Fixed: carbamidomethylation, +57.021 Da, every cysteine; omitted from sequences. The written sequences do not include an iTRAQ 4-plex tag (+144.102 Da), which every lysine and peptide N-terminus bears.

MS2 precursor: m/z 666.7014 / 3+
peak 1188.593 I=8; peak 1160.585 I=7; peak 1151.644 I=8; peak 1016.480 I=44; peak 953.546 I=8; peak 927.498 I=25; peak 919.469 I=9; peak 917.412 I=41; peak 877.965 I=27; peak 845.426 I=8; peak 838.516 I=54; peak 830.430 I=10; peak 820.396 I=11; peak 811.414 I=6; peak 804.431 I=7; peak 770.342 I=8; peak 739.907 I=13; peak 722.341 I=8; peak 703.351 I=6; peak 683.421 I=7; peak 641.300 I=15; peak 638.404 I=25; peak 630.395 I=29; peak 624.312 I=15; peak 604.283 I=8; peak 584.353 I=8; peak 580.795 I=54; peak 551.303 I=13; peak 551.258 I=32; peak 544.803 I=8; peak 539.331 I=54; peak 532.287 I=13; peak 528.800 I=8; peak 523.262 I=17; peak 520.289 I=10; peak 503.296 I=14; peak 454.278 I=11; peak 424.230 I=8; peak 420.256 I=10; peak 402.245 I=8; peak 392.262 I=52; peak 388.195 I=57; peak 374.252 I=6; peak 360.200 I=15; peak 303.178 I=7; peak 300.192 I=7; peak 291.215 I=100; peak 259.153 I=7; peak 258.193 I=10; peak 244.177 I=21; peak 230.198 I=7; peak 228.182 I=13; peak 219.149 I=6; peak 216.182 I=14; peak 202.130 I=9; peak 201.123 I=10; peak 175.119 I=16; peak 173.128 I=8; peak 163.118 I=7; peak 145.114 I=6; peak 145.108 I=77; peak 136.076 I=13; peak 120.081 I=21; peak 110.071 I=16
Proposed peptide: VFEGNRPTN[+0.9840]SIVFTK [confident, 99%]
Modifications: deamidation on N9
Calculated mass: 1997.0826 Da
Matched intensity: 52%
Bond coverage: 11 of 14
Protein: Glucose-6-phosphate isomerase (Gpi, P06745)
Protein positions: 467-481
Protein's organism: Mus musculus
Observed mass: 1997.082 Da
Residues the ladder does not order: G4-R6, P7-T8
Marked peaks:
peak 1188.593 I=8 <?>; peak 1160.585 I=7 <b9>; peak 1151.644 I=8 <y9>; peak 1016.480 I=44 <?>; peak 953.546 I=8 <y7>; peak 927.498 I=25 <?>; peak 919.469 I=9 <?>; peak 917.412 I=41 <?>; peak 877.965 I=27 <y14^2>; peak 845.426 I=8 <?>; peak 838.516 I=54 <y6>; peak 830.430 I=10 <b6-NH3>; peak 820.396 I=11 <?>; peak 811.414 I=6 <?>; peak 804.431 I=7 <y13^2>; peak 770.342 I=8 <?>; peak 739.907 I=13 <y12^2>; peak 722.341 I=8 <?>; peak 703.351 I=6 <?>; peak 683.421 I=7 <?>; peak 641.300 I=15 <?>; peak 638.404 I=25 <y4>; peak 630.395 I=29 <?>; peak 624.312 I=15 <b10^2>; peak 604.283 I=8 <?>; peak 584.353 I=8 <?>; peak 580.795 I=54 <b9^2>; peak 551.303 I=13 <?>; peak 551.258 I=32 <?>; peak 544.803 I=8 <?>; peak 539.331 I=54 <y3>; peak 532.287 I=13 <?>; peak 528.800 I=8 <?>; peak 523.262 I=17 <?>; peak 520.289 I=10 <b3>; peak 503.296 I=14 <?>; peak 454.278 I=11 <?>; peak 424.230 I=8 <b6^2>; peak 420.256 I=10 <?>; peak 402.245 I=8 <?>; peak 392.262 I=52 <y2>; peak 388.195 I=57 <?>; peak 374.252 I=6 <y2-H2O>; peak 360.200 I=15 <?>; peak 303.178 I=7 <?>; peak 300.192 I=7 <internal SIV>; peak 291.215 I=100 <y1>; peak 259.153 I=7 <?>; peak 258.193 I=10 <?>; peak 244.177 I=21 <b1>; peak 230.198 I=7 <?>; peak 228.182 I=13 <?>; peak 219.149 I=6 <?>; peak 216.182 I=14 <a1>; peak 202.130 I=9 <?>; peak 201.123 I=10 <internal SI>; peak 175.119 I=16 <?>; peak 173.128 I=8 <internal SI-CO>; peak 163.118 I=7 <?>; peak 145.114 I=6 <?>; peak 145.108 I=77 <tag ion>; peak 136.076 I=13 <?>; peak 120.081 I=21 <imm(F)>; peak 110.071 I=16 <?>

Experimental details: The sample was obtained from Mus musculus. The sample: material: sperm; itraq mix: Cmtm4 knockout and wild type. The digestion used trypsin. Mass spectrometer: Q Exactive.